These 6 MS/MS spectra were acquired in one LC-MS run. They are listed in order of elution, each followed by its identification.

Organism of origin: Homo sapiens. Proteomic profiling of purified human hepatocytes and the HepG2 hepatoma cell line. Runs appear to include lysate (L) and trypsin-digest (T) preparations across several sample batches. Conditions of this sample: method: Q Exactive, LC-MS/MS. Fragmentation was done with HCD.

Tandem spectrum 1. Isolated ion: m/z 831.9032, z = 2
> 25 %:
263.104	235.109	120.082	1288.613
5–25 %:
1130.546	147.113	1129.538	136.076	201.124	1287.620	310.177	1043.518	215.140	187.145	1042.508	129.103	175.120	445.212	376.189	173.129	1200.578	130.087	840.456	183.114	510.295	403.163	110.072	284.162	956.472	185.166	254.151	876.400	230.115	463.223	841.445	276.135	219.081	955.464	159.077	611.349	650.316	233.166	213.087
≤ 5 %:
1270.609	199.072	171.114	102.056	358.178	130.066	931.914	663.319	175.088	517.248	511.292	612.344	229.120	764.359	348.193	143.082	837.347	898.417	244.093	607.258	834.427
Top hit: DFLSASSDTQTSLYK, almost certain, 99%
Ions assigned: 120.08 = imm F, 129.10 = y1-H2O, 130.09 = y1-NH3, 136.08 = imm Y, 147.11 = y1, 159.08 = SA internal, 173.13 = LS-CO internal, 183.11 = LS-H2O internal, 201.12 = LS internal, 230.12 = TQ internal, 235.11 = a2, 263.10 = b2, 310.18 = y2, 348.19 = a3, 358.18 = b3-H2O, 376.19 = b3, 445.21 = b4-H2O, 463.22 = b4, 510.30 = y4, 611.35 = y5, 840.46 = y7, 955.46 = y8, 1042.51 = y9, 1043.52 = y9 13C, 1129.54 = y10, 1130.55 = y10 13C, 1200.58 = y11, 1287.62 = y12, 1288.61 = y12 13C

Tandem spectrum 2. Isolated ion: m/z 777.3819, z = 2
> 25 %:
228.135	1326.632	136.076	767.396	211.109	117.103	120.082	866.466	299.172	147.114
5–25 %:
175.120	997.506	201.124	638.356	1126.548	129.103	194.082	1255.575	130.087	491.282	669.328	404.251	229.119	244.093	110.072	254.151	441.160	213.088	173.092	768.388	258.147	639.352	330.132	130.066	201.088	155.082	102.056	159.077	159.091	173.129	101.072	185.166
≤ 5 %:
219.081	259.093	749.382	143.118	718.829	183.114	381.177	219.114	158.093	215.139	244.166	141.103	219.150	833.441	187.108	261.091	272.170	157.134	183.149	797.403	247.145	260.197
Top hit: VQAEEMVEFSSGLK, almost certain, 99%
Ions assigned: 101.07 = imm Q, 102.06 = imm E, 120.08 = imm F, 129.10 = y1-H2O, 130.09 = y1-NH3, 147.11 = y1, 173.09 = AE-CO internal, 201.09 = AE internal, 201.12 = VE-CO internal, 211.11 = b2-NH3, 228.14 = b2, 229.12 = VE internal, 258.15 = SGL internal, 259.09 = EE internal, 260.20 = y2, 261.09 = EM internal, 299.17 = b3, 330.13 = AEE internal, 404.25 = y4, 491.28 = y5, 638.36 = y6, 749.38 = y7-H2O, 767.40 = y7, 866.47 = y8, 997.51 = y9, 1126.55 = y10, 1326.63 = y12

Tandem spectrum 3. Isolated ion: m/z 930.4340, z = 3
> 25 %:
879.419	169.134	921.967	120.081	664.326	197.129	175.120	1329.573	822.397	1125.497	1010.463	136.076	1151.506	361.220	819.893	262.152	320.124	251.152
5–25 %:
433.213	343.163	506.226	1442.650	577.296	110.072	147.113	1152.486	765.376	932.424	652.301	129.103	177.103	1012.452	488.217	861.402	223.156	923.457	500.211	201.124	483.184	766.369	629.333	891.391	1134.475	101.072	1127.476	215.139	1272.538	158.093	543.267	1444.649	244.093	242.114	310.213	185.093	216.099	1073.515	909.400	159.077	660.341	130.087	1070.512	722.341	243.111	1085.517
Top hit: SATTYQQEGGQPVIGFDMGGTSTDVSR, almost certain, 99%
Ions assigned: 101.07 = imm Q, 120.08 = imm F, 136.08 = imm Y, 158.09 = y1-NH3, 159.08 = b2, 169.13 = PV-CO internal, 175.12 = y1, 197.13 = PV internal, 216.10 = GGT internal, 242.11 = b3-H2O, 243.11 = GGQ internal, 244.09 = EGG internal, 262.15 = y2, 310.21 = PVI internal, 320.12 = GFD internal, 343.16 = b4-H2O, 361.22 = y3, 433.21 = IGFD internal, 506.23 = b5-H2O, 577.30 = y5, 629.33 = PVIGFD internal, 652.30 = b6, 664.33 = y6, 765.38 = y7, 819.89 = y16(2+), 822.40 = y8, 861.40 = y9-H2O, 879.42 = y9, 891.39 = b8-H2O, 909.40 = b8, 932.42 = y19-NH3(2+), 1010.46 = y10, 1125.50 = y11, 1134.48 = b11-NH3, 1151.51 = b11, 1272.54 = y12, 1329.57 = y13, 1442.65 = y14

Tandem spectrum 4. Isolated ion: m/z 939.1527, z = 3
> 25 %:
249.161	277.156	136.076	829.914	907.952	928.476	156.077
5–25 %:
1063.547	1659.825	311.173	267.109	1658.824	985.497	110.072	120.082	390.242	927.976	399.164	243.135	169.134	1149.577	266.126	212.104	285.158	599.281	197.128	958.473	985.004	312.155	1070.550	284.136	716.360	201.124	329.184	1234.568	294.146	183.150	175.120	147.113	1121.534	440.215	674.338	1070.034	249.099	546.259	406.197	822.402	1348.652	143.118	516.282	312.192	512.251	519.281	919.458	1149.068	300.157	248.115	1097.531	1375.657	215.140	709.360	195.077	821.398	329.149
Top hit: LYLEGTGINPVPVDLHEQQLSLN[Deamidated]QH, almost certain, 99%
Ions assigned: 110.07 = imm H, 136.08 = imm Y, 156.08 = y1, 169.13 = PV-CO internal, 197.13 = PV internal, 201.12 = LS internal, 212.10 = NP internal, 215.14 = LE-CO internal, 243.14 = LE internal, 248.12 = y4-NH3(2+), 249.16 = a2, 266.13 = y2-H2O, 267.11 = y2-NH3, 277.16 = b2, 284.14 = y2, 285.16 = GIN internal, 300.16 = LEG internal, 311.17 = NPV internal, 312.16 = PVD internal, 329.18 = QLS internal, 390.24 = b3, 399.16 = y3, 406.20 = YLE internal, 512.25 = y4, 519.28 = b4, 599.28 = y5, 674.34 = y11(2+), 716.36 = b7-H2O, 821.40 = y14-NH3(2+), 829.91 = y14(2+), 919.46 = y16-NH3(2+), 927.98 = y16(2+), 985.00 = y17(2+), 1097.53 = y9, 1658.82 = y14, 1659.83 = y14 13C

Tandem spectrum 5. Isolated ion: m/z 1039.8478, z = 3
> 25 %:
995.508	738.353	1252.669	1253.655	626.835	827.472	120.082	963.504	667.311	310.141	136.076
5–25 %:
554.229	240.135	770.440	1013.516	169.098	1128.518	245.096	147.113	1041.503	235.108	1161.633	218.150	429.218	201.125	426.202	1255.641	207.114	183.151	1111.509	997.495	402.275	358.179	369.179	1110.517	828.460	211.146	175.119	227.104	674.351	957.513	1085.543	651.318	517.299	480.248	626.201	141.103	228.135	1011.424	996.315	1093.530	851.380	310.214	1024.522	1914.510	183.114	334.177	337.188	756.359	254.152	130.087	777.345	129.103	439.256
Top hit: SFVTSFSGSEVPPDPM[Oxidation]LAPAAGEGPGVDLAAK, highly likely, 90%
Ions assigned: 120.08 = imm F, 129.10 = y1-H2O, 130.09 = y1-NH3, 141.10 = AP-CO internal, 147.11 = y1, 169.10 = AP internal, 201.13 = y2-NH3, 207.11 = a2, 218.15 = y2, 235.11 = b2, 240.14 = APA internal, 245.10 = PM[Oxidation] internal, 254.15 = PGV internal, 310.14 = PPD internal, 334.18 = b3, 358.18 = PM[Oxidation]L internal, 369.18 = PGVD internal, 402.28 = y4, 426.20 = PAAGE internal, 429.22 = PM[Oxidation]LA internal, 517.30 = y5, 554.23 = PPDPM[Oxidation] internal, 626.84 = y14(2+), 651.32 = b6-H2O, 667.31 = PPDPM[Oxidation]L internal, 738.35 = b7-H2O, 756.36 = b7, 770.44 = y8, 827.47 = y9, 963.50 = y21-CH4SO(2+), 995.51 = y21(2+), 1011.42 = b10-H2O, 1013.52 = y11, 1110.52 = b11-H2O, 1128.52 = b11, 1252.67 = y14

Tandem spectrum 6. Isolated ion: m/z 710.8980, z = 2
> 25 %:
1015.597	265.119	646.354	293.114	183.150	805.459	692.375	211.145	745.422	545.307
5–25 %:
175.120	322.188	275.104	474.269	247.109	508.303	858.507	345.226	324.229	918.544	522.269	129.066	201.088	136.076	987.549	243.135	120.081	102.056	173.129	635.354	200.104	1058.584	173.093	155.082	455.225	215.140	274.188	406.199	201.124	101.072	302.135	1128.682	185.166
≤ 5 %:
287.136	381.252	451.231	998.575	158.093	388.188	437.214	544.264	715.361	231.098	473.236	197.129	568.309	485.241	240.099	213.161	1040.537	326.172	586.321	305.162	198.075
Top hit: EYLPILGLAEFR, almost certain, 99%
Ions assigned: 102.06 = a1, 120.08 = imm F, 136.08 = imm Y, 158.09 = y1-NH3, 173.09 = AE-CO internal, 175.12 = y1, 183.15 = LP-CO internal, 201.09 = AE internal, 211.15 = LP internal, 265.12 = a2, 275.10 = b2-H2O, 293.11 = b2, 305.16 = y2-NH3, 322.19 = y2, 324.23 = LPI internal, 381.25 = PILG internal, 388.19 = b3-H2O, 406.20 = b3, 451.23 = y3, 485.24 = b4-H2O, 508.30 = y9(2+), 522.27 = y4, 635.35 = y5, 692.38 = y6, 805.46 = y7, 918.54 = y8, 998.58 = y9-NH3, 1015.60 = y9, 1128.68 = y10